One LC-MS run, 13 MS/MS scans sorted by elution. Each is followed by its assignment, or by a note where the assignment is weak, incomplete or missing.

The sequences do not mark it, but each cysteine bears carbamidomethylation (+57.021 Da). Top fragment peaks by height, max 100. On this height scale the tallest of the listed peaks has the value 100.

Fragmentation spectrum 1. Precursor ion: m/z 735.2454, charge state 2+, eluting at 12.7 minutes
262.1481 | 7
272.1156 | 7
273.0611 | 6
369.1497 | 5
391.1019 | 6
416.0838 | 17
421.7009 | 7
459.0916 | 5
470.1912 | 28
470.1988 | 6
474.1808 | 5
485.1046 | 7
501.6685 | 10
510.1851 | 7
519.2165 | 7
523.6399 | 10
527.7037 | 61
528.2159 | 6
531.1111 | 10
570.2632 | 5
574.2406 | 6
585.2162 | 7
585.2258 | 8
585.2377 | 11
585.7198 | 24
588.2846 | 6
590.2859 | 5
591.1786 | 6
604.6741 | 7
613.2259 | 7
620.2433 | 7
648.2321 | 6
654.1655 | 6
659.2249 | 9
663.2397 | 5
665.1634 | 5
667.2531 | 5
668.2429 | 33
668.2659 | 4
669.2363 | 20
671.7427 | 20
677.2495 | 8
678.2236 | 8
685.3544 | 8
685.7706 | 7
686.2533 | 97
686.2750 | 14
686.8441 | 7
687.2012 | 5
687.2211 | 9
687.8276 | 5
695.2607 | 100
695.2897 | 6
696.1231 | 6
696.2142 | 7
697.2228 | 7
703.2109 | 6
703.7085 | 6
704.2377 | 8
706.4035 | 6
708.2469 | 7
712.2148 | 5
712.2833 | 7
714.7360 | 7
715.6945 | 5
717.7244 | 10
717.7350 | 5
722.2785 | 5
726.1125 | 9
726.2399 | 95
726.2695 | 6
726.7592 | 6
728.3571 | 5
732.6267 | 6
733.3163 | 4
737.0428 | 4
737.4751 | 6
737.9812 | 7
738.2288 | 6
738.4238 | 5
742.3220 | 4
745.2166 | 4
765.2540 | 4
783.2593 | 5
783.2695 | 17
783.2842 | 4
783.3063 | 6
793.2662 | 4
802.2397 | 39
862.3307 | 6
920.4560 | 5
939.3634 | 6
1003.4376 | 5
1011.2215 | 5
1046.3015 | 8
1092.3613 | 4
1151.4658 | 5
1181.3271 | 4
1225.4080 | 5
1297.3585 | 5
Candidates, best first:
#1 GY(+79.97)DDRDYY(+79.97)SR, probability 55%
#2 GY(+79.97)DDRDY(+79.97)YSR, probability 35%
Identified fragments (best match):
262.15 → y2
273.06 → a2
416.08 → b3
470.19 → y6^2+
527.70 → y7^2+
531.11 → b4
585.22 → y8^2+
604.67 → b8^2+
668.24 → y4
678.22 → internal RDYY(+79.97)
686.25 → prec-H3PO4^2+
687.22 → b5
726.24 → prec-H2O^2+
765.25 → y5-H2O
783.27 → y5
802.24 → b6
939.36 → y6

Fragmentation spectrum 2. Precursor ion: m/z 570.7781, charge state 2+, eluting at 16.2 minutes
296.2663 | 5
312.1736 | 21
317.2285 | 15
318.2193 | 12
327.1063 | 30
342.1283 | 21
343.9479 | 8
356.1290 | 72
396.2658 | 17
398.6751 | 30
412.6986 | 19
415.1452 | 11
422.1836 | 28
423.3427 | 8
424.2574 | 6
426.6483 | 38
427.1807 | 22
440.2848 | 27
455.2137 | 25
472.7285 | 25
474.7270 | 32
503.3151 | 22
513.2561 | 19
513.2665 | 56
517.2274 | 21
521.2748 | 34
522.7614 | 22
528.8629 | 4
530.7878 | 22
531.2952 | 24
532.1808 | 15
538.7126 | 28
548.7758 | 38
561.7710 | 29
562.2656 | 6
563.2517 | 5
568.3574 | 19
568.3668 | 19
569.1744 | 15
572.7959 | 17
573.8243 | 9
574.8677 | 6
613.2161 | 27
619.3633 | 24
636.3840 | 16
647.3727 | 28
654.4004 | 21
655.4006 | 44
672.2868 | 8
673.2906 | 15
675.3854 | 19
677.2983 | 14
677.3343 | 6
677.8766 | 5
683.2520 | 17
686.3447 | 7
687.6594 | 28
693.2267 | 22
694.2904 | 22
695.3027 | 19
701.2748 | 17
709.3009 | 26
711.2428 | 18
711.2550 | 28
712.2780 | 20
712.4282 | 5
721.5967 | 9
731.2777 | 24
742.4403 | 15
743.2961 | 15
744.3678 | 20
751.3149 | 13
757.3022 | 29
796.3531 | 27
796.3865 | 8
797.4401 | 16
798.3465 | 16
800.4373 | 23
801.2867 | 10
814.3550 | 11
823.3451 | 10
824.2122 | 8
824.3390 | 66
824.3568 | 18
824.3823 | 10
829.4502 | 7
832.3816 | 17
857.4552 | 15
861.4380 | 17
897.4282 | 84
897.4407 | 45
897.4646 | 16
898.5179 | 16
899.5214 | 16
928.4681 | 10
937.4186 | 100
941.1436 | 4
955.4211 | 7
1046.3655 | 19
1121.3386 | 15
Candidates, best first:
#1 DKY(+79.97)SHLIGK, probability 99%
Precursor mass error: +3.5 ppm | Cleavages seen: 6 of 8
Identified fragments:
356.13 → b5^2+
513.27 → y8^2+
561.77 → prec-H2O^2+
562.27 → prec-NH3^2+
636.38 → y6-H2O
654.40 → y6
711.26 → b5
824.34 → b6
897.43 → y7
937.42 → b7

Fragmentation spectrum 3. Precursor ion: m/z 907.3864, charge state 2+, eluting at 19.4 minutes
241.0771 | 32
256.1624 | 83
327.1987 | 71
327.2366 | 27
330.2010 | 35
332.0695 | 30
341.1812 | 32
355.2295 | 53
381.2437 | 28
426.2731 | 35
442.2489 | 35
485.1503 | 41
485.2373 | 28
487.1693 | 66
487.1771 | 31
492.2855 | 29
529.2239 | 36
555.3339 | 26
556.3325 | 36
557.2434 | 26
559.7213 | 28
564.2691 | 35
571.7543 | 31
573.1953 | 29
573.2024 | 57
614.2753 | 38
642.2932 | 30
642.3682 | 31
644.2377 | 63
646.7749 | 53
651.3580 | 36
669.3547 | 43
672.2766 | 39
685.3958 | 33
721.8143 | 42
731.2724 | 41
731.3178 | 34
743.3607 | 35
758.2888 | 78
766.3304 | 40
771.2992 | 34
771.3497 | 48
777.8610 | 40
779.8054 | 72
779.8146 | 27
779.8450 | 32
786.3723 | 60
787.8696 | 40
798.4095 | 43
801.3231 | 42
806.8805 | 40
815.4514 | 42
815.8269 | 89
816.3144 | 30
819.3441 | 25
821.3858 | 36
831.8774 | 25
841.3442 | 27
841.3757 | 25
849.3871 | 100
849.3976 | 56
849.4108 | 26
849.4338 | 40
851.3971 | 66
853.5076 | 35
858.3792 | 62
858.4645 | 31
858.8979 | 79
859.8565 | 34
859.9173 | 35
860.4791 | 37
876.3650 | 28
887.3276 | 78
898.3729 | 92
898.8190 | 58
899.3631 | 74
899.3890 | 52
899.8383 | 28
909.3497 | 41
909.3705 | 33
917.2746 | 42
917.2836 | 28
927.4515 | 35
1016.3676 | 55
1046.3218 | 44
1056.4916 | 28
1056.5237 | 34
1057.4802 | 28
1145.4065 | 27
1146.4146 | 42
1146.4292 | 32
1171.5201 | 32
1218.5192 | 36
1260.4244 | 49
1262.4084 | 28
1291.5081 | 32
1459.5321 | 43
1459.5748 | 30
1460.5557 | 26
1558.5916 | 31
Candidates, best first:
#1 LAAVAQDEEENASRS(+79.97)SG, probability 65%
#2 LAAVAQDEEENASRSS(+79.97)G, probability 20%
#3 LAAVAQDEEENAS(+79.97)RSSG, probability 15%
Identified fragments (best match):
256.16 → b3
327.24 → a4
355.23 → b4
426.27 → b5
573.20 → y5
644.24 → y6
651.36 → b7-H2O
669.35 → b7
758.29 → y7
766.33 → y15-H3PO4^2+
771.30 → y14-NH3^2+
779.81 → y14^2+
798.41 → b8
858.38 → prec-H3PO4^2+
887.33 → y8
898.37 → prec-H2O^2+
927.45 → b9
1016.37 → y9
1056.49 → b10
1145.41 → y10
1260.42 → y11
1459.53 → y13
1558.59 → y14

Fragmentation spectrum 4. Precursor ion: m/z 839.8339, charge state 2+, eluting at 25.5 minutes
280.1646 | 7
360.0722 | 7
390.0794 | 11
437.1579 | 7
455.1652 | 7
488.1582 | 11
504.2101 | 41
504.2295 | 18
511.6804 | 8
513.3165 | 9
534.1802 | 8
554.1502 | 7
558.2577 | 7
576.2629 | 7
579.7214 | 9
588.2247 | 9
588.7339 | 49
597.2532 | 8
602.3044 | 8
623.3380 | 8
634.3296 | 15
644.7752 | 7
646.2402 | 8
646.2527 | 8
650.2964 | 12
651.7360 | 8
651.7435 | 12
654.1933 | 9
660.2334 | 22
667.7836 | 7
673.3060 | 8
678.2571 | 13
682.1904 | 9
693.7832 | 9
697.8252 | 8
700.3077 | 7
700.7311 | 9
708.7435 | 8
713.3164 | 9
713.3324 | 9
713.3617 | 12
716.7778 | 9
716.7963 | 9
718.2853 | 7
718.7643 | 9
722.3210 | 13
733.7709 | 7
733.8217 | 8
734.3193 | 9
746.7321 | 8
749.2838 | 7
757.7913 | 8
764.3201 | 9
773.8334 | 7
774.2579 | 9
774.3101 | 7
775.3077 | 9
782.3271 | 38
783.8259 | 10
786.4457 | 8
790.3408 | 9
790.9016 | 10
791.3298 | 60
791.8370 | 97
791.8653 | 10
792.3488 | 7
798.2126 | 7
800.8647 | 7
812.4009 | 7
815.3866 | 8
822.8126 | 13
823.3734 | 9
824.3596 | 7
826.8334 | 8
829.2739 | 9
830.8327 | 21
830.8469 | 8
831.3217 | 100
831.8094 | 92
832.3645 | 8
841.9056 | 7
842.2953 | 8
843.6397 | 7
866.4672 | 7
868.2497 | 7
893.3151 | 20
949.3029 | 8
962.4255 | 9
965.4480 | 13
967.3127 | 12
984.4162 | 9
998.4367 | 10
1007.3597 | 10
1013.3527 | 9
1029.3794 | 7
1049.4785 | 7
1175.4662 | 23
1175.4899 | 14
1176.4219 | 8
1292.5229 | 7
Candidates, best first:
#1 QM(+15.99)LDPANY(+79.97)GTGMER, probability 90%
Precursor mass error: +0.3 ppm | Cleavages seen: 4 of 13
Identified fragments:
504.21 → b4
579.72 → y10-NH3^2+
588.22 → y10^2+
650.30 → y6
693.78 → y12-NH3^2+
830.83 → prec-H2O^2+
831.32 → prec-NH3^2+
893.32 → y7
1007.36 → y8
1029.38 → b8
1175.47 → y10

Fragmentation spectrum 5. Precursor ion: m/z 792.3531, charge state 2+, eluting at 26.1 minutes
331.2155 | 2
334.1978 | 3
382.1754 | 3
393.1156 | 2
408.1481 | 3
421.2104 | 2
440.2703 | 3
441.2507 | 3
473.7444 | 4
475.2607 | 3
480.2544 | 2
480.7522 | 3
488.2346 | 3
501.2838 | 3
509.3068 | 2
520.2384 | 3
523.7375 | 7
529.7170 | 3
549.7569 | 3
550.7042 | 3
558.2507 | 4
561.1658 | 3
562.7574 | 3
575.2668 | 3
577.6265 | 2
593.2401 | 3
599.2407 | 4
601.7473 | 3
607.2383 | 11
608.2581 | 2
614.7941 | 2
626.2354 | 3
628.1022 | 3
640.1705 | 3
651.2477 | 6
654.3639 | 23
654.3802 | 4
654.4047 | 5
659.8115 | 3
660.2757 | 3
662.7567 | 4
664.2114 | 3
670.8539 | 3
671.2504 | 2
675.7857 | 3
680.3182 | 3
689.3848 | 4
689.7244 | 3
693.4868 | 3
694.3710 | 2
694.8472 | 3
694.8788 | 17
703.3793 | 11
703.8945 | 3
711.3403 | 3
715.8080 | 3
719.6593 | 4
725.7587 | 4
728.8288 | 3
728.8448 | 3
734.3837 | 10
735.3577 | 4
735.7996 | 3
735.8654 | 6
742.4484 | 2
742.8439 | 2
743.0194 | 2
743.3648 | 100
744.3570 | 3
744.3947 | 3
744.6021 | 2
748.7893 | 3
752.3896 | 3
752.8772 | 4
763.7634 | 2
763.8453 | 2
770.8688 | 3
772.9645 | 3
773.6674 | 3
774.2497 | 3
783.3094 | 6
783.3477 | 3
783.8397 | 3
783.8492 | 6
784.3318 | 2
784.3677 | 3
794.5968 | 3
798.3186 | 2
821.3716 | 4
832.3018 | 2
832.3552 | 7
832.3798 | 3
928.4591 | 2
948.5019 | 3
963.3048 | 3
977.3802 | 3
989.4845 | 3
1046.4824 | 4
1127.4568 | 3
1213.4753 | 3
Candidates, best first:
#1 GLSLS(+79.97)PQS(+79.97)PPERR, probability 99%
Precursor mass error: +0.7 ppm | Cleavages seen: 6 of 12
Identified fragments:
331.22 → y2
393.12 → internal S(+79.97)PQ
480.25 → internal PPER
523.74 → y8^2+
558.25 → y9-H3PO4^2+
607.24 → y9^2+
614.79 → y10-H3PO4^2+
654.36 → y5
743.36 → prec-H3PO4^2+
763.85 → y12^2+
783.35 → prec-H2O^2+
783.84 → prec-NH3^2+
821.37 → y6
832.36 → b8-H3PO4
948.50 → y8-H3PO4
1046.48 → y8
1213.48 → y9

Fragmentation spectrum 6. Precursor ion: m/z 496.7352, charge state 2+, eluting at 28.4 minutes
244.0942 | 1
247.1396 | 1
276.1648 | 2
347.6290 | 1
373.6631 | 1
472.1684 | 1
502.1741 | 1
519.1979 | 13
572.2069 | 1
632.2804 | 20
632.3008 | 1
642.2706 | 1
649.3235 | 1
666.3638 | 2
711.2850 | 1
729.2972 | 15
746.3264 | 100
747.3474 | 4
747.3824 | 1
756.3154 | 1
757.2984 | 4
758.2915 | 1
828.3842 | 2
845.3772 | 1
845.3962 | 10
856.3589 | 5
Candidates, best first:
#1 FVNLY(+79.97)TR, probability 99%
Precursor mass error: +3.0 ppm | Cleavages seen: 5 of 6
Identified fragments:
247.14 → b2
276.16 → y2
373.66 → y5^2+
502.17 → y3-NH3
519.20 → y3
632.28 → y4
729.30 → y5-NH3
746.33 → y5
845.40 → y6

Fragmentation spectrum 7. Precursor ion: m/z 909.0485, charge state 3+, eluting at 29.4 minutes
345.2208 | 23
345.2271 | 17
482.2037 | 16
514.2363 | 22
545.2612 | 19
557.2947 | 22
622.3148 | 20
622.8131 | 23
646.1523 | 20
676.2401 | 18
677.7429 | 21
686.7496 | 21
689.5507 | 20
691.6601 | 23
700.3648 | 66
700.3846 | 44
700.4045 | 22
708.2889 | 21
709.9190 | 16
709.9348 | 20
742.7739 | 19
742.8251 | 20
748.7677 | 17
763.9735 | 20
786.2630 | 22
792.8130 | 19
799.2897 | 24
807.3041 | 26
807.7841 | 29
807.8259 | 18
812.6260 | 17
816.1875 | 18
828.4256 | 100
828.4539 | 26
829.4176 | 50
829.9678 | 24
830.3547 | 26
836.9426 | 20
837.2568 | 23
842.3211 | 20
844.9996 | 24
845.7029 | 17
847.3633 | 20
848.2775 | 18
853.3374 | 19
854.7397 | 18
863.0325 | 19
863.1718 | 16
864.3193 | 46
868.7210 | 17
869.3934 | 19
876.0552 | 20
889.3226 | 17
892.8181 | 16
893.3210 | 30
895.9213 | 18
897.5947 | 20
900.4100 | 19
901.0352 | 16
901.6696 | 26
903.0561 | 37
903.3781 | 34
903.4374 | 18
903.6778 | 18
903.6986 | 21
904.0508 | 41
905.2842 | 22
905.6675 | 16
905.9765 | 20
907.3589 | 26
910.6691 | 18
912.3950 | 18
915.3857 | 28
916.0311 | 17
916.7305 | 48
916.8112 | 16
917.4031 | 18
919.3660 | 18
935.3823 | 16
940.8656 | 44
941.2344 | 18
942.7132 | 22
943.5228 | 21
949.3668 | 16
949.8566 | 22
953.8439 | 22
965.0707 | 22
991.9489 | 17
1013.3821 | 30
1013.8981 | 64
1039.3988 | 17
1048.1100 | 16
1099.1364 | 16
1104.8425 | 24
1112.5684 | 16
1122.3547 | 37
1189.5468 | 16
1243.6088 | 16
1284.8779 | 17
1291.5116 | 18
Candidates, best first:
#1 DNQHQGSY(+79.97)SEGAQMNGIQPEEIGR, probability 85%
Precursor mass error: +0.0 ppm | Cleavages seen: 8 of 23
Identified fragments:
345.23 → y3
622.31 → y11^2+
622.81 → y11^2+ isotope
677.74 → b12^2+
700.36 → y6
807.30 → b14^2+
828.43 → y7
864.32 → b15^2+
892.82 → b16^2+
893.32 → b16^2+ isotope
903.06 → prec-H2O^3+
903.38 → prec-NH3^3+
940.87 → b17-NH3^2+
949.37 → b17^2+
1013.38 → b18^2+
1112.57 → y10
1243.61 → y11

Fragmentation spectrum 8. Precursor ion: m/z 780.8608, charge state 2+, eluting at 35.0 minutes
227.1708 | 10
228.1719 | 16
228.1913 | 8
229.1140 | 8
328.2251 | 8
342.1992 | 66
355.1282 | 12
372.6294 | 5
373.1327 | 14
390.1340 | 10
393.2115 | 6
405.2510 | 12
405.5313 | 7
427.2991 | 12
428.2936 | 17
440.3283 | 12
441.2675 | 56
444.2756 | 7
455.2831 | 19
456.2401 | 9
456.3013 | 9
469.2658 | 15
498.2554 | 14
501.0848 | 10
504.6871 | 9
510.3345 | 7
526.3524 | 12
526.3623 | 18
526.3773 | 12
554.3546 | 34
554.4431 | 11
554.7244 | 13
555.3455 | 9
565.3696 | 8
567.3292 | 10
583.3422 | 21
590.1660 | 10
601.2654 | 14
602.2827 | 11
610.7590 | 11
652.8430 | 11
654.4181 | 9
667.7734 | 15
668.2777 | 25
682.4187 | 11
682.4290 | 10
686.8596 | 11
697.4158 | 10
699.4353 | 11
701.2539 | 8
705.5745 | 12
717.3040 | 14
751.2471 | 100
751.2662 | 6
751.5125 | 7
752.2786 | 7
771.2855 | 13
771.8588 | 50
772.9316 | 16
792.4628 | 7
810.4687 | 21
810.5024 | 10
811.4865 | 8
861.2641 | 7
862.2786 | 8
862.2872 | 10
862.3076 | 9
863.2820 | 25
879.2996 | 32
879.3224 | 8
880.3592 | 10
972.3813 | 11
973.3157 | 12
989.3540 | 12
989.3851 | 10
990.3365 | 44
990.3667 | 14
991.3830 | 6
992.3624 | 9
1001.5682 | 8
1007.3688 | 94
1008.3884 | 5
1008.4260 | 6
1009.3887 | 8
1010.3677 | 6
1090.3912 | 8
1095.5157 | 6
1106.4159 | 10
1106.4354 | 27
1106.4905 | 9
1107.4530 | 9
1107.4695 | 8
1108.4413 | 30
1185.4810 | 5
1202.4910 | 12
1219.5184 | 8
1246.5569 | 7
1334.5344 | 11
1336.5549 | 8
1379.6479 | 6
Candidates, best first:
#1 LLDLVQQSCNY(+79.97)K, probability 99%
Precursor mass error: +1.0 ppm | Cleavages seen: 6 of 11
Identified fragments:
342.20 → b3
441.27 → internal LDLV
455.28 → b4
526.36 → a5
554.35 → b5
601.27 → y9-H2O^2+
654.42 → a6
667.77 → y10^2+
682.42 → b6
751.25 → y5
771.86 → prec-H2O^2+
792.46 → b7-H2O
810.47 → b7
862.28 → y6-NH3
879.30 → y6
989.35 → y7-H2O
990.34 → y7-NH3
1007.37 → y7
1106.44 → y8
1202.49 → y9-NH3
1219.52 → y9
1334.53 → y10

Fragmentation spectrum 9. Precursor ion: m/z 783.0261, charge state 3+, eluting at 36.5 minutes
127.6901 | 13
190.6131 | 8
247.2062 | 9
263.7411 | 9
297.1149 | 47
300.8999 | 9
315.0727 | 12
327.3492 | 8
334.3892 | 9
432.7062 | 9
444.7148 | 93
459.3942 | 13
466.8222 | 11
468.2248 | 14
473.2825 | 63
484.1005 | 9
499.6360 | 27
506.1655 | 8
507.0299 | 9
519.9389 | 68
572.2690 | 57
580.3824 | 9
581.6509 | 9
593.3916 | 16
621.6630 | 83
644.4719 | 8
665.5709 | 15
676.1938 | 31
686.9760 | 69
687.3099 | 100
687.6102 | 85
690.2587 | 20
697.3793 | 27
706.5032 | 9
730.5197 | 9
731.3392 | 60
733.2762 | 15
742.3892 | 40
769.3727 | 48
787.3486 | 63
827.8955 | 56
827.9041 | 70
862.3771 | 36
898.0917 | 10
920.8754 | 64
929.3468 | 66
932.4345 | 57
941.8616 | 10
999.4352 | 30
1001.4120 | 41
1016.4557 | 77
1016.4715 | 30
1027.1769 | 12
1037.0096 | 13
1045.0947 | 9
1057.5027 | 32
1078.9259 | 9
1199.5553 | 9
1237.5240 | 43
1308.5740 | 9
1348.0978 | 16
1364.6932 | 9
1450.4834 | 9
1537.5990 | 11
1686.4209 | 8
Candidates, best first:
#1 EAGGNYTPALTEQEVY(+79.97)AQVAR, probability 90%
Precursor mass error: +1.5 ppm | Cleavages seen: 5 of 20
Identified fragments:
473.28 → y4
572.27 → y9^2+
687.31 → y11^2+
787.35 → y6
827.90 → y14^2+
1057.50 → b11-H2O

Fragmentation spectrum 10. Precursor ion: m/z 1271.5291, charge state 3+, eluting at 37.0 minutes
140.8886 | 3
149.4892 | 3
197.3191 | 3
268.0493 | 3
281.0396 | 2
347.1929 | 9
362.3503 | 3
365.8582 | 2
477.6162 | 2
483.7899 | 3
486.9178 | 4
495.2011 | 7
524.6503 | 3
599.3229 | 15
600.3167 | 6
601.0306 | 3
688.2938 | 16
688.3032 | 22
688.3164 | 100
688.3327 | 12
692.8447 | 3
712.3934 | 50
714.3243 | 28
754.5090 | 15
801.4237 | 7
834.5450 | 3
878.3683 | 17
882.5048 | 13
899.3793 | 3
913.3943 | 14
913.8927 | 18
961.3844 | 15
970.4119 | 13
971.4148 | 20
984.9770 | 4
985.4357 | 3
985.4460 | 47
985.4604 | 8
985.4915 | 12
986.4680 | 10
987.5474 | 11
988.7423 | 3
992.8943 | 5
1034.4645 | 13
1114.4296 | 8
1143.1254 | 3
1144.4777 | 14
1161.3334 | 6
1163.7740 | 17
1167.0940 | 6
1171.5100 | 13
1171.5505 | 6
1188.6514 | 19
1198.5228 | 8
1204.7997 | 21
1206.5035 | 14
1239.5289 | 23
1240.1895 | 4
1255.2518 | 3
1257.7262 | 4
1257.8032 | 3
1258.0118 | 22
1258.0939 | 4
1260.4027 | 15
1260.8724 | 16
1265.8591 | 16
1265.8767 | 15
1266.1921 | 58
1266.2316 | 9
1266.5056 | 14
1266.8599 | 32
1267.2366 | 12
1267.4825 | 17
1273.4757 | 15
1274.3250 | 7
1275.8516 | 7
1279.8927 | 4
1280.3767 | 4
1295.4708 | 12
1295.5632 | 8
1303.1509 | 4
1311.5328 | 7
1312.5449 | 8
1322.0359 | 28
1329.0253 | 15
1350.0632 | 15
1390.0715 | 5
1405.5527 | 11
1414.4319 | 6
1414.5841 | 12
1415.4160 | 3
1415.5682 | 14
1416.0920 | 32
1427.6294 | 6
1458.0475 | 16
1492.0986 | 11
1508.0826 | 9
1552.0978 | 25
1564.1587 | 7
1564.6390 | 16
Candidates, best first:
#1 QLEDILSTY(+79.97)CVDNNQGGPGEDGAQGEPAEPEDAEK, probability 55%
Identified fragments:
347.19 → y3
688.32 → y6
712.39 → b6
714.32 → y14^2+
913.39 → y18^2+
913.89 → y18^2+ isotope
970.41 → y20^2+
985.45 → y9
1171.51 → y11
1265.86 → prec-NH3^3+
1266.19 → prec-NH3^3+ isotope
1427.63 → y14

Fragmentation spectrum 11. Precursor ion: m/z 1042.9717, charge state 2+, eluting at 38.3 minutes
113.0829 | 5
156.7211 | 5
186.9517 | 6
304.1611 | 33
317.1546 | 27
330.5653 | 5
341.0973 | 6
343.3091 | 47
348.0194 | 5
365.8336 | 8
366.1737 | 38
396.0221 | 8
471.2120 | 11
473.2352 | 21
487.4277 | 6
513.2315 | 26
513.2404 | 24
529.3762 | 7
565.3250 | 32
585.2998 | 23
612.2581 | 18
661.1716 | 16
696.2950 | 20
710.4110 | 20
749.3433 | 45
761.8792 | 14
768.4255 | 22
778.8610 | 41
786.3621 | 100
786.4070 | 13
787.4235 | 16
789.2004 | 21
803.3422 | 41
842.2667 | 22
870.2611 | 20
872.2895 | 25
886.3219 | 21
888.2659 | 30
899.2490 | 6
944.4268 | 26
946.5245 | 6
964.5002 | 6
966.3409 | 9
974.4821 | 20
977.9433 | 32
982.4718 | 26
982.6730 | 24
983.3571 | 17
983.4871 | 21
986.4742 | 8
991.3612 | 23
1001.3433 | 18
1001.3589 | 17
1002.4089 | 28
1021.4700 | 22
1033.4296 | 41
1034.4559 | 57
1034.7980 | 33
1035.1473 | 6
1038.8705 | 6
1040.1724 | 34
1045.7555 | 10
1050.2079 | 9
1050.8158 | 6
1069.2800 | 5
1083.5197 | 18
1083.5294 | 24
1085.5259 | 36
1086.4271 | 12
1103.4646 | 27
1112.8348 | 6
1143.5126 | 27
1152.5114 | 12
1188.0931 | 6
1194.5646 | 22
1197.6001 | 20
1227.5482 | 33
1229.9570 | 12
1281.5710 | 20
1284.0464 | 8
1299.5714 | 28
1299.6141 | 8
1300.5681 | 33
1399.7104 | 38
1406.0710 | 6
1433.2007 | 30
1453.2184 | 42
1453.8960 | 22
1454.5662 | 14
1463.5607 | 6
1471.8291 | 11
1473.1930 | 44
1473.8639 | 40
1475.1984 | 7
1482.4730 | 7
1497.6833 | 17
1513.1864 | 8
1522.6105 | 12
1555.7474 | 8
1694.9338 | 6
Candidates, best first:
#1 TVDSQGPTPVCT(+79.97)PTFLER, probability 45%
#2 TVDSQGPTPVCTPT(+79.97)FLER, probability 15%
Identified fragments (best match):
304.16 → y2
513.23 → b5-H2O
749.34 → y12^2+
786.36 → b8
982.47 → b10
1034.46 → prec-NH3^2+
1086.43 → y8-NH3
1103.46 → y8
1281.57 → y10-H2O
1299.57 → y10
1300.57 → y10 isotope
1399.71 → y12-H3PO4
1497.68 → y12

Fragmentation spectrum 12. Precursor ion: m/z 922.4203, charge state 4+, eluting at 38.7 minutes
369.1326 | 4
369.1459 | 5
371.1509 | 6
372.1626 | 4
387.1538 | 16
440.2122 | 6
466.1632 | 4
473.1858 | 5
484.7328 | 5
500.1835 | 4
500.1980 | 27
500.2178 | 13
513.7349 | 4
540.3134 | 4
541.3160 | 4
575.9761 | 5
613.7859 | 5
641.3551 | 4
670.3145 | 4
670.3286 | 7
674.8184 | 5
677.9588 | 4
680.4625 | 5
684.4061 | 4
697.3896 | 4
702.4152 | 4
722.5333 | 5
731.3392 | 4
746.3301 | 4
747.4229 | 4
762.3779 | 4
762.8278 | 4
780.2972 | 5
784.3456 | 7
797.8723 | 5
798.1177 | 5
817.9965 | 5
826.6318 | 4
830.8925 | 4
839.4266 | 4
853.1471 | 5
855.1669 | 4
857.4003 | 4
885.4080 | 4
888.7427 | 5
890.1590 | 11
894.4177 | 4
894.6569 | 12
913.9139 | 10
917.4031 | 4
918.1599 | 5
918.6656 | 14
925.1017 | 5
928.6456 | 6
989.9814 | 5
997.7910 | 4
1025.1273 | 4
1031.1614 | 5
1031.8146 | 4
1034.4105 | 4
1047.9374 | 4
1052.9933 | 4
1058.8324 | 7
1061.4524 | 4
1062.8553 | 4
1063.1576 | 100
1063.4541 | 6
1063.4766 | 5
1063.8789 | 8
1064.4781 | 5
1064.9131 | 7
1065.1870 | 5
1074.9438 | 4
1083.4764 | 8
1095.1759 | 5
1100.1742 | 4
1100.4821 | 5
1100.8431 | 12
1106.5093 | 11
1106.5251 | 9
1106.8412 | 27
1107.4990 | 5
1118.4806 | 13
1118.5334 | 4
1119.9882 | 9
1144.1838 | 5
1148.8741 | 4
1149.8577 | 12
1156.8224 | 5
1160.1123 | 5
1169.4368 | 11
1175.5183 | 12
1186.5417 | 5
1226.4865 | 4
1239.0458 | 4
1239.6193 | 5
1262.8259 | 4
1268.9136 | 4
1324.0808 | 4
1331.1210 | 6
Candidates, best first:
#1 (+42.01)-AEQEPTAEQLAQIAAENEEDEHSVNY(+79.97)KPPAQK, probability 90%
Precursor mass error: +2.7 ppm | Cleavages seen: 8 of 31
Identified fragments:
371.15 → b3
387.15 → internal EQE
500.20 → b4
540.31 → y5
674.82 → y11^2+
894.42 → y7-NH3
917.40 → y15-NH3^2+
918.16 → prec-NH3^4+
1063.16 → y28^3+
1118.48 → y19^2+
1148.87 → y30^3+
1239.05 → y21^2+
1331.12 → y23^2+

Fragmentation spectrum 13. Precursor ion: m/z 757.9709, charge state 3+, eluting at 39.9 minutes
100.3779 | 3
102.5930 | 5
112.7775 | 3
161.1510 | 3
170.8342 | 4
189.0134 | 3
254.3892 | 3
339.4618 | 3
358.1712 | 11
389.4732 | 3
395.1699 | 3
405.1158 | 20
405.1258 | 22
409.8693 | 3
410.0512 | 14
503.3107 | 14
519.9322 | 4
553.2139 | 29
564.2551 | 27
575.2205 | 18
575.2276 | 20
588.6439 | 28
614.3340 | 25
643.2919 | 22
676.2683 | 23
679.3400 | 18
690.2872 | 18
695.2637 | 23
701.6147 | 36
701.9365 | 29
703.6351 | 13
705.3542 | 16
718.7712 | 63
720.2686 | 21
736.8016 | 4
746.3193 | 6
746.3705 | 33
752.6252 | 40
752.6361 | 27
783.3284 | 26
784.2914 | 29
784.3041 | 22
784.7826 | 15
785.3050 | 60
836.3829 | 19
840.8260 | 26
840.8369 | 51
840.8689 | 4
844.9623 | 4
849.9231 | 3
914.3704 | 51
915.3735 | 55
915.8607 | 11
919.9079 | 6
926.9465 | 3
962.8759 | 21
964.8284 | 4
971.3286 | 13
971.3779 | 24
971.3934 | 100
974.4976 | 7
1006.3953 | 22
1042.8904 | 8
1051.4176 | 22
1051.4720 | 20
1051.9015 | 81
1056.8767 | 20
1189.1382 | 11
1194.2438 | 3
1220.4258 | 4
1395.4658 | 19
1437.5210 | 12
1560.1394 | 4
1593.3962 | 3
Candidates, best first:
#1 GLCNFLMSDEEY(+79.97)DDRTAR, probability 90%
Precursor mass error: -2.8 ppm | Cleavages seen: 8 of 17
Identified fragments:
503.31 → y4
553.21 → y8^2+
575.23 → b5-NH3
718.77 → y11^2+
784.29 → y12^2+
836.38 → b7
840.84 → y13^2+
914.37 → y14^2+
962.88 → y15-NH3^2+
971.39 → y15^2+
1042.89 → y16-NH3^2+
1051.42 → y16^2+

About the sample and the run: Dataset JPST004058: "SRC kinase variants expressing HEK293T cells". The sample was taken from Homo sapiens. Conditions of this sample: strain: HEK293T; material: cell lysate; extract: TiO2 phosphopeptide enrichment. Enzyme: trypsin.